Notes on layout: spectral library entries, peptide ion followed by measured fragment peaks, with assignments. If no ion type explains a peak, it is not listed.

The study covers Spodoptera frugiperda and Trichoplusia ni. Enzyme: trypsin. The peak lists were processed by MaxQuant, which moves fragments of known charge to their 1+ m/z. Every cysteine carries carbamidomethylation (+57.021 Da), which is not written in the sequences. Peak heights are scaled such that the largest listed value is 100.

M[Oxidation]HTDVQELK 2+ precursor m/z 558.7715
969.503 ... 25 [y8] / 857.346 ... 21 [b7] / 832.444 ... 100 [y7] /
814.433 ... 10 [y7-H2O] / 793.347 ... 10 [b7-CH4SO] / 731.400 ... 21 [y6] /
728.296 ... 8 [b6] / 600.244 ... 10 [b5] / 476.747 ... 7 [y8-NH3^2+] /
386.151 ... 6 [b3] / 285.102 ... 45 [b2] / 260.197 ... 48 [y2] /
257.106 ... 5 [a2] / 221.104 ... 48 [b2-CH4SO] / 147.113 ... 62 [y1] /
130.086 ... 29 [y1-NH3] / 129.102 ... 79 [y1-H2O]
Assignment confidence: very strong